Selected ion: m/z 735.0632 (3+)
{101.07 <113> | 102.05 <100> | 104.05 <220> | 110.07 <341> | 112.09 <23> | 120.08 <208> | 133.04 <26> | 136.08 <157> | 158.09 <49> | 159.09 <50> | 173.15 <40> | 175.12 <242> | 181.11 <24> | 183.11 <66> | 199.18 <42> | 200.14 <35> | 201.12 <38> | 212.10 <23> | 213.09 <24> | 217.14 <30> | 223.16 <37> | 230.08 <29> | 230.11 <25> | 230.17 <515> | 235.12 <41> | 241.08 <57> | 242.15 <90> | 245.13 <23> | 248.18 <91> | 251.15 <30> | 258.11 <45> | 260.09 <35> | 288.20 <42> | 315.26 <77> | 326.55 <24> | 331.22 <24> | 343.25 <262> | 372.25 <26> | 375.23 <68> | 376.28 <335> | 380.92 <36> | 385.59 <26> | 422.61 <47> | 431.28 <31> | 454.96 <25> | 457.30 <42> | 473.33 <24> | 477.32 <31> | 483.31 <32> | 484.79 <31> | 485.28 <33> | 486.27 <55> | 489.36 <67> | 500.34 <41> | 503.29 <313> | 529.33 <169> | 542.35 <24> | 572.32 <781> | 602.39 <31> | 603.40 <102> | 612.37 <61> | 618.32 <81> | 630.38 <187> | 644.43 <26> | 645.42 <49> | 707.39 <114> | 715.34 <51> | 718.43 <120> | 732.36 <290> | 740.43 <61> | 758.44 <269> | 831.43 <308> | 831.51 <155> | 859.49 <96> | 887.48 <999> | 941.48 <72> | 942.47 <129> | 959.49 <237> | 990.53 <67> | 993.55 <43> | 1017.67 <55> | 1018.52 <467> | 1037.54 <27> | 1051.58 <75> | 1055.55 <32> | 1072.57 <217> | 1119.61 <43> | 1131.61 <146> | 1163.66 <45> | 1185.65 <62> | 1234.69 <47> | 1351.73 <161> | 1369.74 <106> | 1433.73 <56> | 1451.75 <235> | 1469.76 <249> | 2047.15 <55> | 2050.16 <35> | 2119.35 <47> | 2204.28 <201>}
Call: (+229.16)-IWTQEMLLQVNDQSLR - 99%
Modified residues: a TMT 6/10/11-plex tag on the N-terminus; Formula: C94[13C]4H160N25[15N]O29S; Explained intensity: 57%; Bond coverage: 15 of 15; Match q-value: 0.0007; From protein: Epidermal growth factor receptor kinase substrate 8-like protein 2 (EPS8L2, Q9H6S3); Position in protein: 87-102
Peak annotations:
- immonium Q, 101.07
- immonium E, 102.05
- immonium M, 104.05
- immonium R-NH3, 112.09
- y1-NH3, 158.09
- immonium W, 159.09
- y1, 175.12
- SL-H2O internal, 183.11
- SL internal, 201.12
- TQ-H2O internal, 212.10
- ML-CO internal, 217.14
- ND internal, 230.08
- TQ internal, 230.11
- tag ion, 230.17
- LQ internal, 242.15
- ML internal, 245.13
- QE internal, 258.11
- y2, 288.20
- a1, 315.26
- b1, 343.25
- y3, 375.23
- y4-H2O, 485.28
- y4-NH3, 486.27
- y4, 503.29
- b2, 529.33
- a3, 602.39
- b3-H2O, 612.37
- y5, 618.32
- b3, 630.38
- y6-NH3, 715.34
- y6, 732.36
- b4-H2O, 740.43
- b4, 758.44
- y7, 831.43
- a5, 859.49
- b5, 887.48
- y8-H2O, 941.48
- y8-NH3, 942.47
- y8, 959.49
- a6, 990.53
- b6, 1018.52
- y9-NH3, 1055.55
- y9, 1072.57
- b7, 1131.61
- y10, 1185.65

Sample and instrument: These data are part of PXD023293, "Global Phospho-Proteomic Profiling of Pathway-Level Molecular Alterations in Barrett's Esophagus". Organism: Homo sapiens. Experimental condition: material: esophageal biopsy; multiplexed: Barrett's esophagus, paired adjacent normal and non-Barrett's control biopsies. Protein digestion was performed with trypsin. The spectra were recorded on Q Exactive HF-X. Multiply charged fragments may be listed at their singly charged m/z, since the data were charge-deconvoluted.